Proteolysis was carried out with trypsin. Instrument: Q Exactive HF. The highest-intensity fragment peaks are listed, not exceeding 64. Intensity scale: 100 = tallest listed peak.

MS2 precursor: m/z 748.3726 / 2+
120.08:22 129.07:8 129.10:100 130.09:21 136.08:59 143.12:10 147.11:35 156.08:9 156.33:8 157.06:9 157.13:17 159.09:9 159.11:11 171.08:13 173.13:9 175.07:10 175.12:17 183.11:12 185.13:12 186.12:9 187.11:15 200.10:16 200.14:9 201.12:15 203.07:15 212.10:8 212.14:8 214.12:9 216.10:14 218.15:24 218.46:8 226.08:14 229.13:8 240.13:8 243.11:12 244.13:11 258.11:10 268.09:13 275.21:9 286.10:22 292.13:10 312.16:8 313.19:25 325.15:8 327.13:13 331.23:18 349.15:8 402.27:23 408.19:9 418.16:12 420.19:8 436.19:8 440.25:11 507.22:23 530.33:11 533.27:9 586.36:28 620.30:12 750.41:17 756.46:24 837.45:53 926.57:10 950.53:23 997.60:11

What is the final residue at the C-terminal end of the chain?
K (lysine).

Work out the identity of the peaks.
147.11: y1; 218.15: y2; 331.23: y3; 402.27: y4; 530.33: y5; 750.41: y7; 837.45: y8; 950.53: y9; 203.07: b2; 418.16: b4; 129.10: y1-18; 130.09: y1-17; 200.14: y2-18; 201.12: y2-17; 286.10: b3-18; 175.07: a2; 313.19: int. QAL; 349.15: int. GYQ; 420.19: int. GYQA; 136.08: Y immonium

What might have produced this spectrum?
DSTNQLSGYQALAK
Est. probability: 0.99